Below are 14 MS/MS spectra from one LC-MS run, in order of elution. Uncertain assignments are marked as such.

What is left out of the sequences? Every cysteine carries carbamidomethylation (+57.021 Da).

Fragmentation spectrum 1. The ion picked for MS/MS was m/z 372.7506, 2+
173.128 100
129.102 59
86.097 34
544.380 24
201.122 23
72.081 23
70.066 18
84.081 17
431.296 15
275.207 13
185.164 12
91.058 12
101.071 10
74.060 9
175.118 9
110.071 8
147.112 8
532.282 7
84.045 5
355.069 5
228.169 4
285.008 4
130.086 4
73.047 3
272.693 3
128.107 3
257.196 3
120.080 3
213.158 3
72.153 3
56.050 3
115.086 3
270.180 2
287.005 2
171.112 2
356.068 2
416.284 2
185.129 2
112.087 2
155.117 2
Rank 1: TVIGVKK [0.70]; alternatively none of these [0.30]
Measured neutral mass: 743.487 Da
Peak assignments:
173.128 100 (a2)
129.102 59 (y1-H2O)
86.097 34 (L/I immonium)
544.380 24 (y5)
201.122 23 (b2)
72.081 23 (V immonium)
70.066 18 (n/a)
84.081 17 (K-NH3 immonium)
431.296 15 (y4)
275.207 13 (y2)
185.164 12 (internal-VI-CO)
91.058 12 (n/a)
101.071 10 (n/a)
74.060 9 (a1)
175.118 9 (n/a)
110.071 8 (n/a)
147.112 8 (y1)
532.282 7 (n/a)
84.045 5 (n/a)
355.069 5 (n/a)
228.169 4 (internal-VK)
285.008 4 (n/a)
130.086 4 (y1-NH3)
73.047 3 (n/a)
272.693 3 (y5 2+)
128.107 3 (n/a)
257.196 3 (y2-H2O)
120.080 3 (n/a)
213.158 3 (internal-VI)
72.153 3 (n/a)
56.050 3 (n/a)
115.086 3 (n/a)
270.180 2 (internal-VIG)
287.005 2 (n/a)
171.112 2 (internal-IG)
356.068 2 (n/a)
416.284 2 (n/a)
185.129 2 (n/a)
112.087 2 (n/a)
155.117 2 (n/a)

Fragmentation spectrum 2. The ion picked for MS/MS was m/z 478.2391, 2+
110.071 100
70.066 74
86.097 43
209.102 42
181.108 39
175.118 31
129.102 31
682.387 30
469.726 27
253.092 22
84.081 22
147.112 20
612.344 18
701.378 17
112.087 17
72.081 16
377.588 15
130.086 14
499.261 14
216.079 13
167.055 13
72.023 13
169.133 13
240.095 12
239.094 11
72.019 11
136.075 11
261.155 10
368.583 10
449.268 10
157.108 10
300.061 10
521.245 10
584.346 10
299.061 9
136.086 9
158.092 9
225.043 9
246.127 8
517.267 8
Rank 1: no confident match
Measured neutral mass: 954.464 Da

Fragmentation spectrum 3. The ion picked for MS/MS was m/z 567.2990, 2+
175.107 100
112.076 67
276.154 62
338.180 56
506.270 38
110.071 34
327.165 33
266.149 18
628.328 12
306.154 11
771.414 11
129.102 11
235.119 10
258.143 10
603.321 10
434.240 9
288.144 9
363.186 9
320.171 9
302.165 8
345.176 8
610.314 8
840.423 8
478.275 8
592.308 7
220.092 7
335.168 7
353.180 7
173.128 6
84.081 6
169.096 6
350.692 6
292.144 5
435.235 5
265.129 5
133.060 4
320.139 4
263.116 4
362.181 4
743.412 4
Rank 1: no reliable match
Measured neutral mass: 1132.583 Da

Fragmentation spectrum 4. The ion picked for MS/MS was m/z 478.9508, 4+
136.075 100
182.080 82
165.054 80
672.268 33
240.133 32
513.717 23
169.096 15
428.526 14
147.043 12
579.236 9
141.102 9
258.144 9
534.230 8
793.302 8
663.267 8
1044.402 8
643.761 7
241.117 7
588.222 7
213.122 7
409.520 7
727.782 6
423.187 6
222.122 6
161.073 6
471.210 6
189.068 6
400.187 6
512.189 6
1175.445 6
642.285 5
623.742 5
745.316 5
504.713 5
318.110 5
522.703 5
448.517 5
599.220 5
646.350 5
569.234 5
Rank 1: KEPAMGGHGHSHGMEGMY [0.90]
Precursor error: -3.8 ppm
Measured neutral mass: 1911.774 Da
Peak assignments:
136.075 100 (Y immonium)
182.080 82 (y1)
165.054 80 (n/a)
672.268 33 (n/a)
240.133 32 (b2-H2O)
513.717 23 (n/a)
169.096 15 (b3-H2O 2+)
428.526 14 (b13 3+)
147.043 12 (n/a)
579.236 9 (n/a)
141.102 9 (n/a)
258.144 9 (b2)
534.230 8 (b16 3+)
793.302 8 (n/a)
663.267 8 (n/a)
1044.402 8 (n/a)
643.761 7 (n/a)
241.117 7 (b2-NH3)
588.222 7 (n/a)
213.122 7 (n/a)
409.520 7 (b12 3+)
727.782 6 (n/a)
423.187 6 (n/a)
222.122 6 (n/a)
161.073 6 (internal-MG-CO)
471.210 6 (n/a)
189.068 6 (internal-MG)
400.187 6 (n/a)
512.189 6 (n/a)
1175.445 6 (n/a)
642.285 5 (b13 2+)
623.742 5 (n/a)
745.316 5 (n/a)
504.713 5 (n/a)
318.110 5 (internal-GME)
522.703 5 (n/a)
448.517 5 (n/a)
599.220 5 (n/a)
646.350 5 (n/a)
569.234 5 (n/a)

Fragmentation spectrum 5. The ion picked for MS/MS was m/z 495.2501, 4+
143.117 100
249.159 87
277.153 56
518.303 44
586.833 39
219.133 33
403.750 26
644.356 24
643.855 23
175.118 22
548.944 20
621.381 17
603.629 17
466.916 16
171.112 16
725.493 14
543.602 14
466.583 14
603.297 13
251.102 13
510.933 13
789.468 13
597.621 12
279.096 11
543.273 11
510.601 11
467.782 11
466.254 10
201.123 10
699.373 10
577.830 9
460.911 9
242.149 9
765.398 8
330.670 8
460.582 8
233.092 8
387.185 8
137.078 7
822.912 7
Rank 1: GLYDDQNHTQPAPRPLR [0.99]
Precursor error: -5.2 ppm
Measured neutral mass: 1976.971 Da
Peak assignments:
143.117 100 (a2)
249.159 87 (internal-LY-CO)
277.153 56 (internal-LY)
518.303 44 (y9 2+)
586.833 39 (y10 2+)
219.133 33 (n/a)
403.750 26 (y7 2+)
644.356 24 (y11 2+ isotope)
643.855 23 (y11 2+)
175.118 22 (y1)
548.944 20 (y14 3+)
621.381 17 (y5-NH3)
603.629 17 (y15 3+ isotope)
466.916 16 (n/a)
171.112 16 (b2)
725.493 14 (n/a)
543.602 14 (n/a)
466.583 14 (n/a)
603.297 13 (y15 3+)
251.102 13 (internal-YD-CO)
510.933 13 (y13 3+ isotope)
789.468 13 (y7-NH3)
597.621 12 (n/a)
279.096 11 (internal-YD)
543.273 11 (n/a)
510.601 11 (y13 3+)
467.782 11 (y8 2+)
466.254 10 (n/a)
201.123 10 (n/a)
699.373 10 (y12-NH3 2+)
577.830 9 (y10-H2O 2+)
460.911 9 (n/a)
242.149 9 (n/a)
765.398 8 (y13 2+)
330.670 8 (n/a)
460.582 8 (n/a)
233.092 8 (n/a)
387.185 8 (n/a)
137.078 7 (n/a)
822.912 7 (y14 2+)

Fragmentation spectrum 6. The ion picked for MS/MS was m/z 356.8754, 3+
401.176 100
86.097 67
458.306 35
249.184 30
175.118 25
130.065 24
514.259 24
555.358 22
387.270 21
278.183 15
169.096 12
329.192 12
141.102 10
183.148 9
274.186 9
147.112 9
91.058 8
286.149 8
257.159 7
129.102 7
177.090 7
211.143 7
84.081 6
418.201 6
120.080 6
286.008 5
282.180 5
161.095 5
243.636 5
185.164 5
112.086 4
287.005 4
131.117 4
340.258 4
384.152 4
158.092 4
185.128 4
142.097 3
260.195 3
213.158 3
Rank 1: REDIPALVR [0.99]
Precursor error: -4.1 ppm
Measured neutral mass: 1067.604 Da
Peak assignments:
401.176 100 (b3)
86.097 67 (L/I immonium)
458.306 35 (y4)
249.184 30 (n/a)
175.118 25 (y1)
130.065 24 (n/a)
514.259 24 (b4)
555.358 22 (y5)
387.270 21 (y3)
278.183 15 (y5 2+)
169.096 12 (internal-PA)
329.192 12 (n/a)
141.102 10 (internal-PA-CO)
183.148 9 (internal-IP-CO)
274.186 9 (y2)
147.112 9 (n/a)
91.058 8 (n/a)
286.149 8 (b2)
257.159 7 (y2-NH3)
129.102 7 (n/a)
177.090 7 (n/a)
211.143 7 (internal-IP)
84.081 6 (n/a)
418.201 6 (n/a)
120.080 6 (n/a)
286.008 5 (n/a)
282.180 5 (internal-IPA)
161.095 5 (n/a)
243.636 5 (n/a)
185.164 5 (internal-LV-CO)
112.086 4 (R-NH3 immonium)
287.005 4 (n/a)
131.117 4 (n/a)
340.258 4 (n/a)
384.152 4 (b3-NH3)
158.092 4 (y1-NH3)
185.128 4 (internal-AL)
142.097 3 (n/a)
260.195 3 (n/a)
213.158 3 (internal-LV)

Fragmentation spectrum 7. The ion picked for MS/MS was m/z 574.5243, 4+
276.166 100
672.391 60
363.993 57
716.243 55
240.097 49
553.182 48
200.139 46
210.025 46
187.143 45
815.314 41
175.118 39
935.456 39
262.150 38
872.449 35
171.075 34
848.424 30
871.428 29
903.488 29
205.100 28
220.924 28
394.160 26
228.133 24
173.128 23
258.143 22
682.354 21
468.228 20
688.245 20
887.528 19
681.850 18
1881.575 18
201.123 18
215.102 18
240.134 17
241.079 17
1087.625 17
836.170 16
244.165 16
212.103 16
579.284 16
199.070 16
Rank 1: no peptide assigned
Measured neutral mass: 2294.068 Da

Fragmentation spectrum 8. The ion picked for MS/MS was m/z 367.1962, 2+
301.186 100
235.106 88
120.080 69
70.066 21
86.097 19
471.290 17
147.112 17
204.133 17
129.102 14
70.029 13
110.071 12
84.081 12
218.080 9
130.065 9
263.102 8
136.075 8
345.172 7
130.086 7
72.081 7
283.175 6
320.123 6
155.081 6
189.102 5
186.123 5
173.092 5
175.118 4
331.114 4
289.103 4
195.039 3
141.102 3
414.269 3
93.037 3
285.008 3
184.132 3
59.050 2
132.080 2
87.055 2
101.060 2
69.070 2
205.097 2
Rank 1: none found
Measured neutral mass: 732.378 Da

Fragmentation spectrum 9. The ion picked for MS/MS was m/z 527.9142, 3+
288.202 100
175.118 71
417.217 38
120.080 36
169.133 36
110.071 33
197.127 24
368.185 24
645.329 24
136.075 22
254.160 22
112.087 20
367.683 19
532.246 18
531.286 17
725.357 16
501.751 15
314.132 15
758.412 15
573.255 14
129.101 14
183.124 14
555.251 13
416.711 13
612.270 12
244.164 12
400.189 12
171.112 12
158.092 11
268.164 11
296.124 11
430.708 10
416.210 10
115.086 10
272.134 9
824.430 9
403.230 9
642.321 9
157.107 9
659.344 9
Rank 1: unidentified
Measured neutral mass: 1580.721 Da

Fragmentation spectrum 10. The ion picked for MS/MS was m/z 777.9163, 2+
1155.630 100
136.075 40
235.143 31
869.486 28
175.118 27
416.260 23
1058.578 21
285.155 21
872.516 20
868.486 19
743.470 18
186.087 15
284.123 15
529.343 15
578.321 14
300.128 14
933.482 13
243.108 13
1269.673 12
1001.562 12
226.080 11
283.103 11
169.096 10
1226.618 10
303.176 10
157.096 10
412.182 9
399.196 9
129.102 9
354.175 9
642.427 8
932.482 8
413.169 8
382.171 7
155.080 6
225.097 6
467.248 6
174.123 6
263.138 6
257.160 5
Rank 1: VGQNPGEETLILQR via the M+1 peak [0.90]
Measured neutral mass: 1553.818 Da (M+1 peak)
Peak assignments:
1155.630 100 (y10)
136.075 40 (n/a)
235.143 31 (n/a)
869.486 28 (n/a)
175.118 27 (y1)
416.260 23 (y3)
1058.578 21 (y9)
285.155 21 (b3)
872.516 20 (y7)
868.486 19 (n/a)
743.470 18 (y6)
186.087 15 (internal-GQ)
284.123 15 (internal-PGE)
529.343 15 (y4)
578.321 14 (y10 2+)
300.128 14 (internal-GQN)
933.482 13 (n/a)
243.108 13 (internal-QN)
1269.673 12 (y11)
1001.562 12 (y8)
226.080 11 (n/a)
283.103 11 (n/a)
169.096 10 (n/a)
1226.618 10 (n/a)
303.176 10 (y2)
157.096 10 (b2)
412.182 9 (n/a)
399.196 9 (b4)
129.102 9 (a2)
354.175 9 (n/a)
642.427 8 (y5)
932.482 8 (n/a)
413.169 8 (n/a)
382.171 7 (b4-NH3)
155.080 6 (internal-PG)
225.097 6 (n/a)
467.248 6 (n/a)
174.123 6 (n/a)
263.138 6 (n/a)
257.160 5 (a3)

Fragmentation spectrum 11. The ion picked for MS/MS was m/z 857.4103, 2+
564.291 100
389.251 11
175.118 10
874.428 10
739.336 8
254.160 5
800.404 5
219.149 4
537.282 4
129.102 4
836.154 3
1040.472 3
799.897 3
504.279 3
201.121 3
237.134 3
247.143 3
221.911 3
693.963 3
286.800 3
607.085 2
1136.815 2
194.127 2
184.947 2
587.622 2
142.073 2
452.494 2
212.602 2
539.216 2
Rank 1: DLGWDPRPGESDLTR [0.90]
Precursor error: -3.4 ppm
Measured neutral mass: 1712.806 Da
Peak assignments:
564.291 100 (y10 2+)
389.251 11 (y3)
175.118 10 (y1)
874.428 10 (y8)
739.336 8 (n/a)
254.160 5 (internal-PR)
800.404 5 (y14 2+ isotope)
219.149 4 (n/a)
537.282 4 (internal-PRPGE)
129.102 4 (n/a)
836.154 3 (n/a)
1040.472 3 (n/a)
799.897 3 (y14 2+)
504.279 3 (y4)
201.121 3 (a2)
237.134 3 (n/a)
247.143 3 (n/a)
221.911 3 (n/a)
693.963 3 (n/a)
286.800 3 (n/a)
607.085 2 (n/a)
1136.815 2 (n/a)
194.127 2 (n/a)
184.947 2 (n/a)
587.622 2 (n/a)
142.073 2 (n/a)
452.494 2 (n/a)
212.602 2 (n/a)
539.216 2 (n/a)

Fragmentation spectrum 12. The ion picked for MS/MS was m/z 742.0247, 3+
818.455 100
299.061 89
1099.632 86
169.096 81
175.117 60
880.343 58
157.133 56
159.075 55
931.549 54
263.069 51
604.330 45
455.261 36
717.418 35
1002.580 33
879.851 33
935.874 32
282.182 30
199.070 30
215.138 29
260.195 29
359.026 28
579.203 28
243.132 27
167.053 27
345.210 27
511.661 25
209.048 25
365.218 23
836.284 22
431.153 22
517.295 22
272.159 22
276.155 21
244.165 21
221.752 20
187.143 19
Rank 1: M(+15.99)DTTNTDTQTPAITLSDAALK [0.99]
Precursor error: -2.4 ppm
Measured neutral mass: 2223.052 Da
Peak assignments:
818.455 100 (y8)
299.061 89 (n/a)
1099.632 86 (y11)
169.096 81 (n/a)
175.117 60 (n/a)
880.343 58 (n/a)
157.133 56 (n/a)
159.075 55 (n/a)
931.549 54 (y9)
263.069 51 (b2)
604.330 45 (y6)
455.261 36 (n/a)
717.418 35 (y7)
1002.580 33 (y10)
879.851 33 (n/a)
935.874 32 (n/a)
282.182 30 (internal-PAI)
199.070 30 (b2-CH4SO)
215.138 29 (n/a)
260.195 29 (y2)
359.026 28 (n/a)
579.203 28 (b5)
243.132 27 (n/a)
167.053 27 (n/a)
345.210 27 (n/a)
511.661 25 (n/a)
209.048 25 (n/a)
365.218 23 (n/a)
836.284 22 (n/a)
431.153 22 (n/a)
517.295 22 (y5)
272.159 22 (n/a)
276.155 21 (n/a)
244.165 21 (n/a)
221.752 20 (n/a)
187.143 19 (n/a)

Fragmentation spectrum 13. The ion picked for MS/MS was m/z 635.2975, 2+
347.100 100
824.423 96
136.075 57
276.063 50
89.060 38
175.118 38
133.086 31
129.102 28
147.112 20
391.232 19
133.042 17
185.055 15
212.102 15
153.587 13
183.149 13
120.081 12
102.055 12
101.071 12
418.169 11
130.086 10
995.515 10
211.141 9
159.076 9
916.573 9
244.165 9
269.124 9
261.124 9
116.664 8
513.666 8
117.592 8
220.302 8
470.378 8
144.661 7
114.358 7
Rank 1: CDAVPYLFER [0.45]; alternatively none of these [0.55]
Measured neutral mass: 1268.580 Da
Peak assignments:
347.100 100 (b3)
824.423 96 (y6)
136.075 57 (Y immonium)
276.063 50 (b2)
89.060 38 (n/a)
175.118 38 (y1)
133.086 31 (n/a)
129.102 28 (n/a)
147.112 20 (n/a)
391.232 19 (n/a)
133.042 17 (a1)
185.055 15 (n/a)
212.102 15 (n/a)
153.587 13 (n/a)
183.149 13 (n/a)
120.081 12 (F immonium)
102.055 12 (E immonium)
101.071 12 (n/a)
418.169 11 (n/a)
130.086 10 (n/a)
995.515 10 (n/a)
211.141 9 (n/a)
159.076 9 (n/a)
916.573 9 (n/a)
244.165 9 (n/a)
269.124 9 (n/a)
261.124 9 (internal-PY)
116.664 8 (n/a)
513.666 8 (n/a)
117.592 8 (n/a)
220.302 8 (n/a)
470.378 8 (n/a)
144.661 7 (n/a)
114.358 7 (n/a)

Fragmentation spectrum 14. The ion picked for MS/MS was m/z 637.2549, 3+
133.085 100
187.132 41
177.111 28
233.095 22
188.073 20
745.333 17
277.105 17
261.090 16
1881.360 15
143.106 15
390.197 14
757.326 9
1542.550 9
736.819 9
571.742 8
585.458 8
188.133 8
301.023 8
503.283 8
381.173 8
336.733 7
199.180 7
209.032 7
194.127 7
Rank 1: no peptide assigned
Measured neutral mass: 1908.743 Da

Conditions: Source species: Nitrospira moscoviensis. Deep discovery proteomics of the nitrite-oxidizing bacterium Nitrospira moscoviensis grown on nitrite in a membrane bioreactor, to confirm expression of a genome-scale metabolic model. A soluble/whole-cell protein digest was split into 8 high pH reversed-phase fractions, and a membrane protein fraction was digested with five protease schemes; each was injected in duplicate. Sample details: run type: fraction series; strain: M-1; genome: NZ_CP011801.1; material: cells; medium: NOB mineral salts medium with nitrite; setting: membrane bioreactor, steady state; extract: soluble protein fraction, high pH reversed-phase fractionated; fraction: high pH fraction 3. Peptides were generated by digestion with trypsin. Acquisition instrument: Q Exactive.